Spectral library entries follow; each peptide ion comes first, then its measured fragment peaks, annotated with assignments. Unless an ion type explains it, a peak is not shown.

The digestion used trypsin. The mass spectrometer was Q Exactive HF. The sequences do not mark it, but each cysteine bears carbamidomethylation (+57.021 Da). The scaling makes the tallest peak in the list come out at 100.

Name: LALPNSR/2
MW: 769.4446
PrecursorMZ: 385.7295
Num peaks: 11
157.133 31 a2
175.119 13 y1
185.128 40 b2
212.103 5 int PN
237.127 6 y4++
262.150 5 y2
376.191 6 y3
456.217 18 y4-NH3
473.245 100 y4
586.328 38 y5
657.366 24 y6
Probability correct: 99%

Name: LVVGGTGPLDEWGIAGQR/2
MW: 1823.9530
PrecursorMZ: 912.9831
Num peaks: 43
155.081 5 int GP
157.097 6 int VG
175.118 19 y1
183.149 7 int PL-CO
185.164 82 a2
198.087 6 int GGT-H2O
211.144 5 int PL
213.159 100 b2
214.118 9 int VGG
216.097 8 int GGT
273.119 5 int GGTG
303.177 5 y2
312.228 7 b3
315.165 10 int VGGT
326.173 8 int PLD
360.197 40 y3
383.191 6 int GPLD
431.235 68 y4
455.214 4 int PLDE
509.308 7 b6-H2O
544.319 13 y5
566.330 6 b7-H2O
601.340 67 y6
621.315 16 y11++
649.829 8 y12++
719.856 4 y14-H2O++
748.865 6 y15-NH3++
787.419 58 y7
806.902 6 y16++
898.454 7 y8-H2O
916.460 57 y8
1031.489 52 y9
1144.581 11 y10
1241.624 71 y11
1298.646 79 y12
1399.694 17 y13
1400.698 20 y13 isotope
1456.709 18 y14
1457.720 22 y14 isotope
1495.720 12 y15-H2O
1513.732 53 y15
1514.738 64 y15 isotope
1612.802 31 y16
Probability correct: 99%

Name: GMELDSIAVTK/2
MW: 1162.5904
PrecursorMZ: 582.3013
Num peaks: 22
157.133 9 int IA-CO
161.074 100 a2
185.128 11 int IA
189.069 88 b2
201.122 10 int SI
215.139 8 int EL-CO
243.132 6 int EL
248.160 47 y2
261.090 6 int ME
272.159 12 int SIA
298.139 9 int LDS-H2O
316.149 12 int LDS
318.111 40 b3
347.228 21 y3
387.185 43 int DSIA
418.264 48 y4
531.350 9 y5
618.382 31 y6
733.409 59 y7
846.489 31 y8
975.533 10 y9
976.540 11 y9 isotope
Probability correct: 99%

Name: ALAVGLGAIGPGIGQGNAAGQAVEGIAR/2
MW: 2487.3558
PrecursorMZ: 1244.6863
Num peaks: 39
175.119 13 y1
185.128 6 b2
228.133 4 int AVG
242.150 4 int LGA
246.157 7 y2
256.166 25 b3
299.171 7 int IGQ
327.237 3 a4
341.217 4 int LAVG
342.219 4 y3-NH3
355.235 5 b4
384.261 7 a5
412.255 17 b5
416.260 30 y4
525.341 6 b6
545.300 12 y5
564.347 12 b7-H2O
582.360 15 b7
625.405 7 a8
635.383 17 b8-H2O
644.373 4 y6
653.400 34 b8
715.409 7 y7
766.476 4 b9
823.509 7 b10
833.438 6 y18++
900.495 12 y9
971.529 15 y10
1213.628 13 y13
1214.631 15 y13 isotope
1398.703 47 y15
1568.818 5 y17
1665.860 49 y18
1705.868 5 y19-NH3
1722.882 84 y19
1723.892 100 y19 isotope
1964.026 7 y22
1965.034 12 y22 isotope
2134.157 10 y24
Probability correct: 99%

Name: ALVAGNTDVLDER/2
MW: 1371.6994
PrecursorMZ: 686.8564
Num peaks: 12
157.133 45 a2
171.112 6 int VA
175.118 15 y1
185.128 100 b2
284.196 30 b3
304.161 68 y2
419.188 12 y3
631.337 33 y5
746.364 13 y6
847.416 13 y7
1018.480 61 y9
1089.512 71 y10
Probability correct: 99%